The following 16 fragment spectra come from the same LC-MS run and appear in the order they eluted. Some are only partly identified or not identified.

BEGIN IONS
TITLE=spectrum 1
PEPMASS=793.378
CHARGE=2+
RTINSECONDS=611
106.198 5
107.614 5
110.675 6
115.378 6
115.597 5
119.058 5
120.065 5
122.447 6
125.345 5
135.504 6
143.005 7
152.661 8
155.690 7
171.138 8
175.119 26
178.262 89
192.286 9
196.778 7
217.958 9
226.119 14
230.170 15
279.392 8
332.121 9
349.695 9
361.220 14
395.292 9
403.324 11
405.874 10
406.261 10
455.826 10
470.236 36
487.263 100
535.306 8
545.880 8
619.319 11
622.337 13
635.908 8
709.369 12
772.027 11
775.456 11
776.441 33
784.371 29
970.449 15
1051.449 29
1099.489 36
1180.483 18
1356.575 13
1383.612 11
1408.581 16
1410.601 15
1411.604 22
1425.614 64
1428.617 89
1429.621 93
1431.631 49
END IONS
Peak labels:
175.12 → y1 +R
487.26 → y4 +PQS
1051.45 → y9
1180.48 → y10 +E
406.26 → b1 +[TMTpro]-T
535.31 → b2 +E
622.34 → b3 +S
709.37 → b4 +S
970.45 → b6 +TC[Carbamidomethyl]
1099.49 → b7 +E
470.24 → y4-NH3
784.37 → p-H2O^2
Best candidate: [TMTpro]-TESSTC[Carbamidomethyl]EPQSR, confident
Elemental formula: C56[13C]7H105N17[15N]2O26S
Monoisotopic mass: 1584.7374 Da
Bond coverage: 7 of 10
Measured neutral mass: 1584.741 Da
Order taken from the database: T5-C6, P8-S10

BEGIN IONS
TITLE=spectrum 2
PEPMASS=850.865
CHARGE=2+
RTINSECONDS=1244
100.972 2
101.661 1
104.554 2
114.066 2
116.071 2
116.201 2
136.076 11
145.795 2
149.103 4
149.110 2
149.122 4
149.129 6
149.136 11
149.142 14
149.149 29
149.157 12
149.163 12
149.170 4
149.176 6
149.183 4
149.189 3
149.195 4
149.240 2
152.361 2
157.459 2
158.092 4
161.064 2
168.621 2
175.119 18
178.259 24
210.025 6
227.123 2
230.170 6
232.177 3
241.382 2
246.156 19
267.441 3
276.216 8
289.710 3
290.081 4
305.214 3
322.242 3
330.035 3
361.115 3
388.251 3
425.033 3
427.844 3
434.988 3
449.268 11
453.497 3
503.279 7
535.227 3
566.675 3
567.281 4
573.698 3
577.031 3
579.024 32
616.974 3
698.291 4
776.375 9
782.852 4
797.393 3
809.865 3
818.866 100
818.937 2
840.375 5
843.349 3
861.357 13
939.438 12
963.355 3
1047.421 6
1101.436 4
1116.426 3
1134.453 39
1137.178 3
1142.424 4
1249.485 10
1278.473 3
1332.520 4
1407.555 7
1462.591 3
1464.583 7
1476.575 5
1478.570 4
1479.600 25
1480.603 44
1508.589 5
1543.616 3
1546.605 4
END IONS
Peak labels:
175.12 → y1 +R
246.16 → y2 +A
535.23 → y4 +C[Carbamidomethyl]E
698.29 → y5 +Y
861.36 → y6 +Y
1047.42 → y8 +GE
1134.45 → y9 +S
1249.49 → y10 +D
567.28 → b2 +[TMTpro]-M[Oxidation]D
840.38 → b5 +SGE
158.09 → y1-NH3
843.35 → y6-H2O
503.28 → b2-CH4SO
776.38 → b5-CH4SO
939.44 → b6-CH4SO
1508.59 → b10-H2O
818.87 → p-CH4SO^2
361.12 → internal C[Carbamidomethyl]EA
136.08 → immonium Y
305.21 → cleaved tag
Best candidate: [TMTpro]-M[Oxidation]DSGEYYC[Carbamidomethyl]EAR, confident
Elemental formula: C64[13C]7H106N16[15N]2O26S2
Monoisotopic mass: 1699.7143 Da
Bond coverage: 8 of 10
Measured neutral mass: 1699.715 Da
Order taken from the database: G4-E5, C8-E9

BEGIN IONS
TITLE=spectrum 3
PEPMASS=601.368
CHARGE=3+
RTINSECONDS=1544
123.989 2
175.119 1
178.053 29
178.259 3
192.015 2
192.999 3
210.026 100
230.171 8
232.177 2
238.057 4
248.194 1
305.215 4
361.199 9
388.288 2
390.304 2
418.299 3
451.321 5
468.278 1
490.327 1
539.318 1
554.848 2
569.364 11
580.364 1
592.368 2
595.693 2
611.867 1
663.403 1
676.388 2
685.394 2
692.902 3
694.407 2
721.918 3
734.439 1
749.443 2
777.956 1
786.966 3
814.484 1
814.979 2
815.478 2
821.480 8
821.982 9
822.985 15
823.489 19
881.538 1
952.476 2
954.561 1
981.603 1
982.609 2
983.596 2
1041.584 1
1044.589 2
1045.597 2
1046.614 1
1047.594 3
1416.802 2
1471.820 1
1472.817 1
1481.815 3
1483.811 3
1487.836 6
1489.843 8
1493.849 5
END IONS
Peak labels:
451.32 → y1 +K[TMTpro]
580.36 → y2 +E
694.41 → y3 +N
692.90 → y6^2 +K[TMTpro]EE
418.30 → b1 +[TMTpro]-I
490.33 → b3^2 +K[TMTpro]E
554.85 → b4^2 +E
611.87 → b5^2 +N
676.39 → b6^2 +E
390.30 → a1
595.69 → p-NH3^3
305.22 → cleaved tag
Best candidate: [TMTpro]-IK[TMTpro]EENEK[TMTpro], fairly confident
Elemental formula: C61[13C]21H139N13[15N]6O24
Monoisotopic mass: 1801.0767 Da
Bond coverage: 5 of 6
Measured neutral mass: 1801.082 Da
Order taken from the database: K2-E3

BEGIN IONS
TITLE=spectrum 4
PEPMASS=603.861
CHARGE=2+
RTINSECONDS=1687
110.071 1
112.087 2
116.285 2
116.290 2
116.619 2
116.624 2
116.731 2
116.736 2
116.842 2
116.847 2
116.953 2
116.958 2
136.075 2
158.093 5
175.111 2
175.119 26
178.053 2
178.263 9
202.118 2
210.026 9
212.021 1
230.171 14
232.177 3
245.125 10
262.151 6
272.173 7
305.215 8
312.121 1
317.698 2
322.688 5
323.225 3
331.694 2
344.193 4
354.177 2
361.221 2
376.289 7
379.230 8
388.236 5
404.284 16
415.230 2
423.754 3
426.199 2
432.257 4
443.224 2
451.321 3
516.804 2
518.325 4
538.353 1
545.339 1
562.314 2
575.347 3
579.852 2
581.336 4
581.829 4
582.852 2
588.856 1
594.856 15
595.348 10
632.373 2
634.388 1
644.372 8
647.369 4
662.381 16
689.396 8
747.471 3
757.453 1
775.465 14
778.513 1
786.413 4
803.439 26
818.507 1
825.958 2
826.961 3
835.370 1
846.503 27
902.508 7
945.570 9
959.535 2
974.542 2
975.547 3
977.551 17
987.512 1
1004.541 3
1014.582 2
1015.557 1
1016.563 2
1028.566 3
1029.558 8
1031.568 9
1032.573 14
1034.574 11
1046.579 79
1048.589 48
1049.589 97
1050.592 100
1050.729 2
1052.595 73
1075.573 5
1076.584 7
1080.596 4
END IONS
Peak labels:
175.12 → y1 +R
262.15 → y2 +S
361.22 → y3 +V
432.26 → y4 +A
545.34 → y5 +L
632.37 → y6 +S
689.40 → y7 +G
803.44 → y8 +N
404.28 → b1 +[TMTpro]-V
518.33 → b2 +N
575.35 → b3 +G
662.38 → b4 +S
775.47 → b5 +L
846.50 → b6 +A
945.57 → b7 +V
158.09 → y1-NH3
245.13 → y2-NH3
344.19 → y3-NH3
415.23 → y4-NH3
786.41 → y8-NH3
644.37 → b4-H2O
757.45 → b5-H2O
376.29 → a1
634.39 → a4
747.47 → a5
818.51 → a6
594.86 → p-H2O^2
595.35 → p-NH3^2
112.09 → immonium R-NH3
305.22 → cleaved tag
Best candidate: [TMTpro]-VNGSLAVSR, confident
Elemental formula: C45[13C]7H92N14[15N]2O16
Monoisotopic mass: 1205.7053 Da
Bond coverage: 8 of 8
Measured neutral mass: 1205.707 Da
Order taken from the database: none

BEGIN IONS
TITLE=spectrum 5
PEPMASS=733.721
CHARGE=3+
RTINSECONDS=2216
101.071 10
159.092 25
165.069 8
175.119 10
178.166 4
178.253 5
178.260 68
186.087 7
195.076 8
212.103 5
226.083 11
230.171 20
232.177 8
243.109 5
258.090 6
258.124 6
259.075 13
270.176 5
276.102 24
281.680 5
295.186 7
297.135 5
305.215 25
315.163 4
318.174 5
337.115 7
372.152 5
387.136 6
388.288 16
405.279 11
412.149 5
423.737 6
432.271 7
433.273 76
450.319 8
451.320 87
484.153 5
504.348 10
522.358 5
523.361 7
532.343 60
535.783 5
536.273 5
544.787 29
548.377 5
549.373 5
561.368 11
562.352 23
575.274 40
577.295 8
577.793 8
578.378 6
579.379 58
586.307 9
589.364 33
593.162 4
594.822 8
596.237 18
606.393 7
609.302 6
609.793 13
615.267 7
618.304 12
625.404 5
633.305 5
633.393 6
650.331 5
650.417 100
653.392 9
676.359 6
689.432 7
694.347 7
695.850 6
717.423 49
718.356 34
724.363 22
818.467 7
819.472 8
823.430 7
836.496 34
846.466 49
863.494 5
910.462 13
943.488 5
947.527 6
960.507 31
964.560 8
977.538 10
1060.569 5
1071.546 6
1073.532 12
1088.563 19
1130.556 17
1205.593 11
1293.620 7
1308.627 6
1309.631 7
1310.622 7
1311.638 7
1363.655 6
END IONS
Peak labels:
451.32 → y1 +K[TMTpro]
579.38 → y2 +Q
650.42 → y3 +A
836.50 → y4 +W
964.56 → y5 +Q
433.27 → b1 +[TMTpro]-Q
532.34 → b2 +V
589.36 → b3 +G
717.42 → b4 +Q
846.47 → b5 +E
960.51 → b6 +N
1088.56 → b7 +Q
1363.66 → b9 +M[Oxidation]Q
562.35 → y2-NH3
281.68 → y2-NH3^2
633.39 → y3-NH3
819.47 → y4-NH3
947.53 → y5-NH3
943.49 → b6-NH3
1071.55 → b7-NH3
405.28 → a1
504.35 → a2
561.37 → a3
689.43 → a4
818.47 → a5
1060.57 → a7
186.09 → internal GQ
243.11 → internal NQ
258.12 → internal WA
276.10 → internal QM[Oxidation]
372.15 → internal QEN
101.07 → immonium Q
159.09 → immonium W
305.22 → cleaved tag
Best candidate: [TMTpro]-QVGQENQM[Oxidation]QWAQK[TMTpro], confident
Elemental formula: C82[13C]14H153N23[15N]4O29S
Monoisotopic mass: 2198.1399 Da
Bond coverage: 12 of 12
Measured neutral mass: 2198.141 Da
Order taken from the database: none

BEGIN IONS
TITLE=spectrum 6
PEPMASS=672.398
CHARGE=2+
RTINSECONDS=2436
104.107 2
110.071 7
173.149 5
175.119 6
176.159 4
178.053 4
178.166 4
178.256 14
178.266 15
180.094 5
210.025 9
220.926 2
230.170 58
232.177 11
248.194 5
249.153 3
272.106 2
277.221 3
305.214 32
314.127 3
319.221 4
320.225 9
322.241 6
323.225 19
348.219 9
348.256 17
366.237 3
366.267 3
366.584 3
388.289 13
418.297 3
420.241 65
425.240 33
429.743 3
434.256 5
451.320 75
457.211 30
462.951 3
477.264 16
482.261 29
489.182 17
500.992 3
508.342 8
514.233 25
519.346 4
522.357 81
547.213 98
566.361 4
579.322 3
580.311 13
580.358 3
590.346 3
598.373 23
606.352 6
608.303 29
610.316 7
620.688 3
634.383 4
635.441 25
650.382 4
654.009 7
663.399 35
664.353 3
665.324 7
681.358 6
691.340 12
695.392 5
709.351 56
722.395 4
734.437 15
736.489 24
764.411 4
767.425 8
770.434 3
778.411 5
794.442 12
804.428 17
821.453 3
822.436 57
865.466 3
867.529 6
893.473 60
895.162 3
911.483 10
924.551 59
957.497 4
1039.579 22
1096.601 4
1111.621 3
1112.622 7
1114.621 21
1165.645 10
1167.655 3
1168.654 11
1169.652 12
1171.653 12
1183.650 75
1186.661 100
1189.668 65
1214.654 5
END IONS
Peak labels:
451.32 → y1 +K[TMTpro]
522.36 → y2 +A
635.44 → y3 +I
736.49 → y4 +T
867.53 → y5 +M
924.55 → y6 +G
420.24 → b1 +[TMTpro]-D
477.26 → b2 +G
608.30 → b3 +M
709.35 → b4 +T
822.44 → b5 +I
893.47 → b6 +A
691.34 → b4-H2O
804.43 → b5-H2O
580.31 → a3
681.36 → a4
794.44 → a5
305.21 → cleaved tag
Best candidate: [TMTpro]-DGMTIAK[TMTpro], confident
Elemental formula: C46[13C]14H104N10[15N]4O17S
Monoisotopic mass: 1342.7776 Da
Bond coverage: 6 of 6
Measured neutral mass: 1342.781 Da
Order taken from the database: none

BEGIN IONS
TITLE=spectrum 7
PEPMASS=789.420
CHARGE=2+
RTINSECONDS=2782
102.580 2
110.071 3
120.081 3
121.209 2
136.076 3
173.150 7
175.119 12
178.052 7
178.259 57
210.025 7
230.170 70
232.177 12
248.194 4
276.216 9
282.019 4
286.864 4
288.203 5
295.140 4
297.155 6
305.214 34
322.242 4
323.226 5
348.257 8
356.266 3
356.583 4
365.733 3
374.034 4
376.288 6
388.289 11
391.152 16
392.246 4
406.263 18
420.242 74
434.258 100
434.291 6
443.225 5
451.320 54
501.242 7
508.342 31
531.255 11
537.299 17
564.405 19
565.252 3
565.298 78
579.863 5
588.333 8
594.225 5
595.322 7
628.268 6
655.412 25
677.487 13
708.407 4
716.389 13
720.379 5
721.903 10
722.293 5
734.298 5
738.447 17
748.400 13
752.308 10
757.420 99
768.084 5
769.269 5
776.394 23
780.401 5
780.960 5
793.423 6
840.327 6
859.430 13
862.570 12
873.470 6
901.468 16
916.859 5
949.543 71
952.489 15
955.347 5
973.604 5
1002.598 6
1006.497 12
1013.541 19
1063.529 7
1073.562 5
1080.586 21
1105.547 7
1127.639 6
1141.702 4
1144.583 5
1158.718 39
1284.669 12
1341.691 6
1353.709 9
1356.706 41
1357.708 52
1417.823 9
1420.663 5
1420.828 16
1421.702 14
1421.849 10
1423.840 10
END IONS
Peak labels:
451.32 → y1 +K[TMTpro]
508.34 → y2 +G
655.41 → y3 +F
1013.54 → y6 +PNM[Oxidation]
1144.58 → y7 +M
434.26 → b1 +[TMTpro]-E
565.30 → b2 +M
776.39 → b4 +PN
434.29 → y1-NH3
738.45 → y4-CH4SO
949.54 → y6-CH4SO
1080.59 → y7-CH4SO
859.43 → b5-CH4SO
1006.50 → b6-CH4SO
406.26 → a1
537.30 → a2
748.40 → a4
757.42 → p-CH4SO^2
120.08 → immonium F
305.21 → cleaved tag
Best candidate: [TMTpro]-EMPNM[Oxidation]FGK[TMTpro], confident
Elemental formula: C57[13C]14H114N12[15N]4O19S2
Monoisotopic mass: 1576.8239 Da
Bond coverage: 6 of 7
Measured neutral mass: 1576.825 Da
Order taken from the database: P3-N4
Probable second peptide in the scan: [TMTpro]-DPAQGQLLK[TMTpro] [z=2] - y2 564.41, b3 588.33, y3 677.49, b4 716.39, y5 862.57, b6 901.47, b8 1127.64, y8 1158.72

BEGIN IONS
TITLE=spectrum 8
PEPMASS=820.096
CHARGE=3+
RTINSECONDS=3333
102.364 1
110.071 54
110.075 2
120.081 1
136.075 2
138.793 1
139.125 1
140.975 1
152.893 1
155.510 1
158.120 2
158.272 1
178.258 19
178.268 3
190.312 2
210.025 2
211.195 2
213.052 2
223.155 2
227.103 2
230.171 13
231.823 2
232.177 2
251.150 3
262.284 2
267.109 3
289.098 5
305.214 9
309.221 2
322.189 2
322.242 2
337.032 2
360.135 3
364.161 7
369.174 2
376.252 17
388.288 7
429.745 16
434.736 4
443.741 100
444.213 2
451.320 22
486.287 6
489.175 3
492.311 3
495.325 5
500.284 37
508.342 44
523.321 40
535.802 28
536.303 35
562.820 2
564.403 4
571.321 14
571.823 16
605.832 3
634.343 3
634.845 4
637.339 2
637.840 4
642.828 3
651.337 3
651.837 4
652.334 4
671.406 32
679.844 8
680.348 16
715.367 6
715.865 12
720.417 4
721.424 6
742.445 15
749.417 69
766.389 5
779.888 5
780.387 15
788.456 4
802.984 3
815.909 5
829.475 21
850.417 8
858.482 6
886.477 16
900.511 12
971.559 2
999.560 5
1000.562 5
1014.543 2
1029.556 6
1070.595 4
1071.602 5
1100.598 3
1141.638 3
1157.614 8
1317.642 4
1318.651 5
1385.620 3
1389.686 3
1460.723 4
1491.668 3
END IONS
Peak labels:
451.32 → y1 +K[TMTpro]
508.34 → y2 +G
671.41 → y3 +Y
742.45 → y4 +A
829.48 → y5 +S
900.51 → y6 +A
1029.56 → y7 +E
1100.60 → y8 +A
1157.61 → y9 +G
1317.64 → y10 +C[Carbamidomethyl]
376.25 → b1 +[TMTpro]-A
523.32 → b2 +F
749.42 → b4 +PE
886.48 → b5 +H
443.74 → b5^2
999.56 → b6 +L
500.28 → b6^2
1070.60 → b7 +A
535.80 → b7^2
1141.64 → b8 +A
571.32 → b8^2
651.34 → b9^2 +C[Carbamidomethyl]
679.84 → b10^2 +G
715.37 → b11^2 +A
779.89 → b12^2 +E
434.74 → b5-H2O^2
495.33 → a2
721.42 → a4
858.48 → a5
971.56 → a6
223.16 → internal HL-CO
227.10 → internal PE
251.15 → internal HL
267.11 → internal EH
289.10 → internal AC[Carbamidomethyl]G
322.19 → internal HLA
360.14 → internal AAC[Carbamidomethyl]G
364.16 → internal PEH
110.07 → immonium H
120.08 → immonium F
136.08 → immonium Y
305.21 → cleaved tag
536.30 → b7^2+i
571.82 → b8^2+i
651.84 → b9^2+i
652.33 → b9^2+2i
1000.56 → b6+i
1071.60 → b7+i
1318.65 → y10+i
Best candidate: [TMTpro]-AFPEHLAAC[Carbamidomethyl]GAEASAYGK[TMTpro], confident
Elemental formula: C97[13C]14H170N24[15N]4O32S
Monoisotopic mass: 2457.2608 Da
Bond coverage: 16 of 17
Measured neutral mass: 2457.266 Da
Order taken from the database: P3-E4

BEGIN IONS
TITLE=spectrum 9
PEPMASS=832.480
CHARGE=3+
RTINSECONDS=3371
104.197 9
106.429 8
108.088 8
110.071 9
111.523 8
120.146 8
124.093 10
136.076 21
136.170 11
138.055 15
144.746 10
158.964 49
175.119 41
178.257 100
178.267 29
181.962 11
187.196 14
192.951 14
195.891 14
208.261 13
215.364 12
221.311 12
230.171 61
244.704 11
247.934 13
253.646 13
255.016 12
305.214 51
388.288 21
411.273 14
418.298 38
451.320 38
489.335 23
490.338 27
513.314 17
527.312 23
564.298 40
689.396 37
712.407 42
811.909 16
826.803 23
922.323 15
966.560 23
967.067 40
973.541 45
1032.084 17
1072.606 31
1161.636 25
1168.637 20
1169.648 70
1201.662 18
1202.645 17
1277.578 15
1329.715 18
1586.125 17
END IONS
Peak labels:
175.12 → y1 +R
689.40 → y6
973.54 → y9 +GQV
1072.61 → y10 +V
1201.66 → y11 +E
1329.72 → y12 +Q
966.56 → y15^2 +GK[TMTpro]L
564.30 → b3 +[TMTpro]-GSD
527.31 → b5^2 +GK[TMTpro]
712.41 → b8^2 +LQE
1032.08 → b15-NH3^2
826.80 → p-NH3^3
305.21 → cleaved tag
967.07 → y15^2+i
Best candidate: [TMTpro]-GSDGK[TMTpro]LQEVGQVSVSLQR, fairly confident
Elemental formula: C94[13C]14H185N27[15N]4O35
Monoisotopic mass: 2494.4000 Da
Bond coverage: 8 of 17
Measured neutral mass: 2494.418 Da
Order taken from the database: G1-D3, G4-K5, G10-V12, S13-Q17

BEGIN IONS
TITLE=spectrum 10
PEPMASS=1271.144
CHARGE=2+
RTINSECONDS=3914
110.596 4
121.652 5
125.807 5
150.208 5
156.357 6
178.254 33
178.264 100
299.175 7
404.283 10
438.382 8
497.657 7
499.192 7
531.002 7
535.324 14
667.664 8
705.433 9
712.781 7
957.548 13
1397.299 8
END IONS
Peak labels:
957.55 → y8
404.28 → b1 +[TMTpro]-V
535.32 → b2 +M
705.43 → b4 +VA
Best candidate: [TMTpro]-VMVATQQEM[Oxidation]MDAQLTLQQR, doubtful; alternatively [TMTpro]-VMVATQQEMM[Oxidation]DAQLTLQQR, doubtful
Positional isomers that this scan does not fully resolve.
Measured neutral mass: 2540.273 Da

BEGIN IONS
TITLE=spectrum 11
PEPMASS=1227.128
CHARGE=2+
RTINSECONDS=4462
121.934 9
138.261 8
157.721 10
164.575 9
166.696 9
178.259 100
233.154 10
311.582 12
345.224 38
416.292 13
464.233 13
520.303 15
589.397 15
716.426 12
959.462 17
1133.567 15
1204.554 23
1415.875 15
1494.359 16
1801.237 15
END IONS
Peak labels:
345.22 → y3 +IGR
959.46 → y8
1204.55 → y11 +GST
520.30 → b2 +[TMTpro]-TN
716.43 → b4-CH4SO
Best candidate: [TMTpro]-TNM[Oxidation]LLQLDGSTPIC[Carbamidomethyl]EDIGR, tentative
Measured neutral mass: 2452.241 Da

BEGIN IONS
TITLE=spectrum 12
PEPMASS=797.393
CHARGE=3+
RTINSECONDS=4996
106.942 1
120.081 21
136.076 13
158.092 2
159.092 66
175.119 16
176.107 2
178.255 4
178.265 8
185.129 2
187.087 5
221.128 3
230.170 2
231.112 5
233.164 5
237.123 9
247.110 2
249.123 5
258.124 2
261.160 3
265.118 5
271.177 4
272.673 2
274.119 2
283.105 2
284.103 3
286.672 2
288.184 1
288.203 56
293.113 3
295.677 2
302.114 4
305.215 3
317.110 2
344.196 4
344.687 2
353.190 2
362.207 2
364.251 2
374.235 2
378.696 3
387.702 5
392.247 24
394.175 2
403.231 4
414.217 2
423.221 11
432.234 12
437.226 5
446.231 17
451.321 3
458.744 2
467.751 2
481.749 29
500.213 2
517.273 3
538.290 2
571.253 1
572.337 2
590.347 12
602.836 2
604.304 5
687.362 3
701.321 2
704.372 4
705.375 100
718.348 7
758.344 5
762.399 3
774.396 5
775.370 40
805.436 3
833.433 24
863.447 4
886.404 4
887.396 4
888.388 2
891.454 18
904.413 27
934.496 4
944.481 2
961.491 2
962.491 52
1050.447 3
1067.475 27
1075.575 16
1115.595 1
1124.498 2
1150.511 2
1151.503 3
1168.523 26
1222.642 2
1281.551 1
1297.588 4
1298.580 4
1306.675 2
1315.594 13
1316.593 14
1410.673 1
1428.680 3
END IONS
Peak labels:
175.12 → y1 +R
288.20 → y2 +I
403.23 → y3 +D
517.27 → y4 +N
604.30 → y5 +S
718.35 → y6 +N
775.37 → y7 +G
904.41 → y8 +E
1067.48 → y9 +Y
1168.52 → y10 +T
1315.59 → y11 +F
1428.68 → y12 +L
392.25 → b1 +[TMTpro]-S
590.35 → b3 +PT
705.38 → b4 +D
891.45 → b5 +W
962.49 → b6 +A
1075.58 → b7 +L
1222.64 → b8 +F
158.09 → y1-NH3
271.18 → y2-NH3
701.32 → y6-NH3
758.34 → y7-NH3
886.40 → y8-H2O
1050.45 → y9-NH3
1150.51 → y10-H2O
1151.50 → y10-NH3
1297.59 → y11-H2O
1410.67 → y12-H2O
572.34 → b3-H2O
687.36 → b4-H2O
944.48 → b6-H2O
364.25 → a1
934.50 → a6
185.13 → internal AL
221.13 → internal FT-CO
231.11 → internal FT-H2O
233.16 → internal LF-CO
237.12 → internal TY-CO
247.11 → internal TY-H2O
249.12 → internal FT
258.12 → internal WA
261.16 → internal LF
265.12 → internal TY
274.12 → internal DW-CO
293.11 → internal YE
302.11 → internal DW
317.11 → internal SND
344.20 → internal LFT-H2O
362.21 → internal LFT
500.21 → internal PTDW
571.25 → internal PTDWA
120.08 → immonium F
136.08 → immonium Y
159.09 → immonium W
305.22 → cleaved tag
1298.58 → y11-H2O+i
1316.59 → y11+i
Best candidate: [TMTpro]-SPTDWALFTYEGNSNDIR, confident
Elemental formula: C100[13C]7H157N25[15N]2O35
Monoisotopic mass: 2389.1511 Da
Bond coverage: 16 of 17
Measured neutral mass: 2389.157 Da
Order taken from the database: P2-T3

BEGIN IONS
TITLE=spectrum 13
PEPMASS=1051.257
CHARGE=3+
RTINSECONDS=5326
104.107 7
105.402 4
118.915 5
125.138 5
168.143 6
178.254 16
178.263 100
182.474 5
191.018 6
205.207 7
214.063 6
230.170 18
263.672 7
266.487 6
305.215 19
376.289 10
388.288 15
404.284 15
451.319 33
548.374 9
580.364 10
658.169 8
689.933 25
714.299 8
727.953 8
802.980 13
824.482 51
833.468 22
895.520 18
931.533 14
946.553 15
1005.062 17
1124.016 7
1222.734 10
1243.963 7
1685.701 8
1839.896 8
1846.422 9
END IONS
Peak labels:
451.32 → y1 +K[TMTpro]
580.36 → y2 +E
824.48 → y4 +PF
895.52 → y5 +A
404.28 → b1 +[TMTpro]-V
833.47 → b5
946.55 → b6 +I
689.93 → b7^2 +K[TMTpro]
802.98 → b9^2 +PE
931.53 → b11^2 +QE
1005.06 → b12^2 +F
376.29 → a1
305.22 → cleaved tag
Best candidate: [TMTpro]-VNESVIK[TMTpro]PEQEFFTAPFEK[TMTpro], confident
Elemental formula: C128[13C]21H230N26[15N]6O41
Monoisotopic mass: 3150.7423 Da
Bond coverage: 11 of 18
Measured neutral mass: 3150.749 Da
Order taken from the database: N2-V5, P8-E9, Q10-E11, F13-T14, P16-F17

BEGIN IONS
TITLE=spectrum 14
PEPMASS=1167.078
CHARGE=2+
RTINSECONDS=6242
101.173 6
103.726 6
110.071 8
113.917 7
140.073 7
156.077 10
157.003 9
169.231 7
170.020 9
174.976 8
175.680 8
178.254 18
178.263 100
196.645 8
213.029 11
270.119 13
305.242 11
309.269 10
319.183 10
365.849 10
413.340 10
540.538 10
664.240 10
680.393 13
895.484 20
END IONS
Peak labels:
156.08 → y1 +H
270.12 → y2 +N
680.39 → b3 +[TMTpro]-EVF
895.48 → b5 +SQ
110.07 → immonium H
Best candidate: [TMTpro]-EVFSQPIC[Carbamidomethyl]WEELLQNH, fairly confident
Elemental formula: C99[13C]7H158N24[15N]2O31S
Monoisotopic mass: 2332.1483 Da
Bond coverage: 4 of 15
Measured neutral mass: 2332.141 Da
Order taken from the database: E1-F3, S4-Q5, P6-Q14

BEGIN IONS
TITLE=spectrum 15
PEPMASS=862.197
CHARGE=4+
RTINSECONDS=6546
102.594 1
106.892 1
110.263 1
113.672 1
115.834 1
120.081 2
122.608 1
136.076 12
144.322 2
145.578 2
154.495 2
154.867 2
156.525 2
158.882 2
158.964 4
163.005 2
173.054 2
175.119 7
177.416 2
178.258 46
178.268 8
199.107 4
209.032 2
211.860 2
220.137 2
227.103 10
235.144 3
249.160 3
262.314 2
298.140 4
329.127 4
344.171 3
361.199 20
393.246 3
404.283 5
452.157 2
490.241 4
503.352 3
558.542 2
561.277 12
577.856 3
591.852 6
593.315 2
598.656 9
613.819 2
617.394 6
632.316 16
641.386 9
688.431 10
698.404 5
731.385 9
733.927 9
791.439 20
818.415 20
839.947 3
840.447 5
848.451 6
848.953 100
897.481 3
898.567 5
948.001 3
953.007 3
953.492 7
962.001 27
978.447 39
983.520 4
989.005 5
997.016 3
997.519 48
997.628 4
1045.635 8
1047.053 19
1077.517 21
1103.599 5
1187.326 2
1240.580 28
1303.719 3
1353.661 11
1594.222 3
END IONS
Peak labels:
175.12 → y1 +R
361.20 → y2 +W
490.24 → y3 +E
561.28 → y4 +A
632.32 → y5 +A
731.39 → y6 +V
818.42 → y7 +S
978.45 → y8 +C[Carbamidomethyl]
1077.52 → y9 +V
1240.58 → y10 +Y
1353.66 → y11 +I
404.28 → b1 +[TMTpro]-V
503.35 → b2 +V
617.39 → b3 +N
688.43 → b4 +A
898.57 → b6 +PI
1045.64 → b7 +F
591.85 → b8^2 +H
641.39 → b9^2 +V
698.40 → b10^2 +N
733.93 → b11^2 +A
791.44 → b12^2 +D
848.95 → b13^2 +D
897.48 → b14^2 +P
962.00 → b15^2 +E
997.52 → b16^2 +A
1047.05 → b17^2 +V
1103.60 → b18^2 +I
344.17 → y2-NH3
839.95 → b13-H2O^2
840.45 → b13-NH3^2
953.49 → b15-NH3^2
989.01 → b16-NH3^2
199.11 → internal PE-CO
227.10 → internal PE
298.14 → internal PEA
120.08 → immonium F
136.08 → immonium Y
Best candidate: [TMTpro]-VVNAPIFHVNADDPEAVIYVC[Carbamidomethyl]SVAAEWR, confident
Elemental formula: C150[13C]7H238N38[15N]2O45S
Monoisotopic mass: 3444.7461 Da
Bond coverage: 26 of 27
Measured neutral mass: 3444.759 Da
Order taken from the database: P5-I6

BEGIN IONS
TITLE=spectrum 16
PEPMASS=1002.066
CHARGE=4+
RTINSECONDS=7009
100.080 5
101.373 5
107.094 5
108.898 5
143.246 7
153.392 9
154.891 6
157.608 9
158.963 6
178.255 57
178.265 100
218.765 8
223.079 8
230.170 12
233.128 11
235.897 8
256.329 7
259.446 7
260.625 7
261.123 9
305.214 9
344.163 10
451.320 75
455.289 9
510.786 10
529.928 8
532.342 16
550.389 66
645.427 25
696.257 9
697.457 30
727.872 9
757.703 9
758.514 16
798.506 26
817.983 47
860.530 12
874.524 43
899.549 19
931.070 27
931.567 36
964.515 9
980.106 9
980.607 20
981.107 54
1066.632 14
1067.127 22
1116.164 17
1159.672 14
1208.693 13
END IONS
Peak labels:
451.32 → y1 +K[TMTpro]
550.39 → y2 +V
697.46 → y3 +F
798.51 → y4 +T
899.55 → y5 +T
1159.67 → y7 +PY
532.34 → b2 +[TMTpro]-NI
645.43 → b3 +I
758.51 → b4 +L
817.98 → b9^2
874.52 → b10^2 +I
931.07 → b11^2 +L
980.61 → b12^2 +V
1066.63 → b14^2 +GD
1116.16 → b15^2 +V
1208.69 → b17^2 +GQ
233.13 → internal PY-CO
261.12 → internal PY
455.29 → internal EILV
305.21 → cleaved tag
931.57 → b11^2+i
1067.13 → b14^2+i
Best candidate: [TMTpro]-NIILEEGK[TMTpro]EILVGDVGQTVDDPYTTFVK[TMTpro], confident
Elemental formula: C163[13C]21H297N35[15N]6O56
Monoisotopic mass: 4004.2180 Da
Bond coverage: 16 of 27
Measured neutral mass: 4004.235 Da
Order taken from the database: N1-I2, E5-E9, G13-D14, G16-Q17, T18-D21, P22-Y23

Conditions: Material from Mus musculus was analysed. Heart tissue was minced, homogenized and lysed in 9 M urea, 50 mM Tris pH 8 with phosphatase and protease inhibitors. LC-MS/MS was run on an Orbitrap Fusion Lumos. Experimental condition: material: heart. Digestion protease: trypsin. Acquisition: HCD on Orbitrap Fusion Lumos.